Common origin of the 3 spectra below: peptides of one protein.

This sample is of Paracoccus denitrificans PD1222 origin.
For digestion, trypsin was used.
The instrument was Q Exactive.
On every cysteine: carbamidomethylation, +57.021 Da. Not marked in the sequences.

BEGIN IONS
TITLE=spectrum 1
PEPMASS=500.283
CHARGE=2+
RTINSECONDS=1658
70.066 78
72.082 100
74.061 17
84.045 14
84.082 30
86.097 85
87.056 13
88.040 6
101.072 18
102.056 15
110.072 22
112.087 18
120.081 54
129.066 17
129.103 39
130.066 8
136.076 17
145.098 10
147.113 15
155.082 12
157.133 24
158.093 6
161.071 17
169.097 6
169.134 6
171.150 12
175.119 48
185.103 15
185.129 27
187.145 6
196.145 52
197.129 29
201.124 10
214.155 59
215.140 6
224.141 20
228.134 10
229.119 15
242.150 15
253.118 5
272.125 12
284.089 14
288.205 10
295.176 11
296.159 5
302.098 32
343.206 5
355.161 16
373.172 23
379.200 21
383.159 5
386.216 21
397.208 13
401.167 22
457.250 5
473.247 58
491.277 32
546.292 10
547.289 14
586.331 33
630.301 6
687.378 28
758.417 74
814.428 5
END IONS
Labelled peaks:
- 175.119: y1
- 386.216: y4
- 473.247: y5
- 586.331: y6
- 687.378: y7
- 758.417: y8
- 242.150: b2
- 158.093: y1-NH3
- 224.141: b2-H2O
- 295.176: b3-H2O
- 296.159: b3-NH3
- 397.208: b4-NH3
- 101.072: a1
- 214.155: a2
- 491.277: p-H2O(2+)
- 155.082: int. GP
- 157.133: int. IA-CO
- 185.129: int. IA
- 187.145: int. TL-CO
- 197.129: int. TL-H2O
- 201.124: int. LS
- 215.140: int. TL
- 70.066: Imm-P
- 74.061: Imm-T
- 84.045: Imm-Q-NH3
- 86.097: Imm-L/I
- 112.087: Imm-R-NH3
Interpretation: QIATLSGPGR
Posterior probability: 0.99
Alternative assignments: -

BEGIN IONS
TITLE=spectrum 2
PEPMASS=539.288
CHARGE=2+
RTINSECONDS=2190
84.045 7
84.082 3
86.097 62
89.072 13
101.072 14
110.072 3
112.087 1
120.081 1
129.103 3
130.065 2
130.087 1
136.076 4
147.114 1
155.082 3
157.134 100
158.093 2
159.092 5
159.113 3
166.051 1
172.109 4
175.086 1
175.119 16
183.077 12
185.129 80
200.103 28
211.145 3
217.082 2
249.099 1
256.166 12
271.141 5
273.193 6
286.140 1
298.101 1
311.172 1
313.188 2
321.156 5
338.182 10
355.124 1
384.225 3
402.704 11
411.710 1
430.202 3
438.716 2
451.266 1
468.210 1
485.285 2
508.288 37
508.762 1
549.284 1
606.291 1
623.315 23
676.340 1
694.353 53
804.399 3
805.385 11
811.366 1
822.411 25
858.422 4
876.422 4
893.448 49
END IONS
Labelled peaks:
- 175.119: y1
- 338.182: y2
- 451.266: y3
- 508.288: y4
- 623.315: y5
- 694.353: y6
- 822.411: y7
- 411.710: y7(2+)
- 893.448: y8
- 185.129: b2
- 256.166: b3
- 384.225: b4
- 158.093: y1-NH3
- 321.156: y2-NH3
- 606.291: y5-NH3
- 676.340: y6-H2O
- 804.399: y7-H2O
- 805.385: y7-NH3
- 402.704: y7-H2O(2+)
- 876.422: y8-NH3
- 438.716: y8-NH3(2+)
- 157.134: a2
- 172.109: int. AQ-CO
- 200.103: int. AQ
- 271.141: int. AQA
- 286.140: int. DGL
- 313.188: int. LAQ
- 84.045: Imm-Q-NH3
- 86.097: Imm-L/I
- 101.072: Imm-Q
- 112.087: Imm-R-NH3
- 136.076: Imm-Y
Interpretation: ALAQADGLYR
Posterior probability: 0.99
Alternative assignments: -

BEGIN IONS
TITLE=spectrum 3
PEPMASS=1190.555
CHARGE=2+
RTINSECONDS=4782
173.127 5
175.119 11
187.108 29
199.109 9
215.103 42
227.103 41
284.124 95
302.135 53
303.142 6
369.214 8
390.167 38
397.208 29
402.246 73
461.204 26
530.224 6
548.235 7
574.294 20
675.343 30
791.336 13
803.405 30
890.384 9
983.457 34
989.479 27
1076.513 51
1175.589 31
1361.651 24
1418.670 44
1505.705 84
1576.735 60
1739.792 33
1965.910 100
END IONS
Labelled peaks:
- 175.119: y1
- 402.246: y4
- 574.294: y6
- 675.343: y7
- 803.405: y8
- 989.479: y9
- 1076.513: y10
- 1175.589: y11
- 1361.651: y13
- 1418.670: y14
- 1505.705: y15
- 1576.735: y16
- 1739.792: y17
- 1965.910: y19
- 983.457: y19(2+)
- 215.103: b2
- 302.135: b3
- 284.124: b3-H2O
- 397.208: b4-H2O
- 187.108: a2
- 199.109: int. PE-CO
- 227.103: int. PE
- 390.167: int. PEY
- 461.204: int. PEYA
- 548.235: int. PEYAS
Interpretation: DVSLPEYASGGEVSWQTGDGAVR
Posterior probability: 0.99
Alternative assignments: -

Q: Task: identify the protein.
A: ABC-type transport auxiliary lipoprotein component domain-containing protein (Pden_2691, A1B5I4).

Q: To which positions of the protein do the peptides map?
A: DVSLPEYASGGEVSWQTGDGAVR (48-70), ALAQADGLYR (123-132), QIATLSGPGR (181-190).

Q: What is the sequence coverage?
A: The protein has 216 residues and they cover 43 of them (20%).